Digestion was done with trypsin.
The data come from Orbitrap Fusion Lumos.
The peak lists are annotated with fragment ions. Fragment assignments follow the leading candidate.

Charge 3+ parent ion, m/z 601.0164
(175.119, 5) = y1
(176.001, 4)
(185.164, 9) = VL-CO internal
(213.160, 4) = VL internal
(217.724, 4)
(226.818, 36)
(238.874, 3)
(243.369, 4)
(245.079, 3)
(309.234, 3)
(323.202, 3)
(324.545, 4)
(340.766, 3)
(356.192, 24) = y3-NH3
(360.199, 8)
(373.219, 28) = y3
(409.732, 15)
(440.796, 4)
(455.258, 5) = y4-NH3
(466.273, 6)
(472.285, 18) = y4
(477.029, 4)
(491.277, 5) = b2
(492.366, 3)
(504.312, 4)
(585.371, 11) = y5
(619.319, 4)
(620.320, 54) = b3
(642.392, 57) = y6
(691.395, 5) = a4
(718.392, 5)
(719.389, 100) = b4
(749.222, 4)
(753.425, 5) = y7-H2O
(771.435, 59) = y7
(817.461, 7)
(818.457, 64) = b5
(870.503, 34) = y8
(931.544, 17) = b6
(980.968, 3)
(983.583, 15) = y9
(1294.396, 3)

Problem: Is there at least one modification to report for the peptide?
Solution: Modified: yes (a TMTpro tag on the N-terminus).

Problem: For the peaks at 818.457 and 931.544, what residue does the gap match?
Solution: For a gap of 113.087, the match is leucine or isoleucine (L/I), with residue mass 113.084.

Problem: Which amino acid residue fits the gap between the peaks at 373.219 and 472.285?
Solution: The step is 99.066; valine (V) has residue mass 99.068 and matches it.

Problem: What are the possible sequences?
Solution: [TMTpro]-DAEVVLVEGLVPTR (0.99)

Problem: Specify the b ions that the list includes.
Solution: b2, b3, b4, b5 and b6.

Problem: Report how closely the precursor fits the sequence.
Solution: Calculated m/z: 601.0179; error: -2.4 ppm.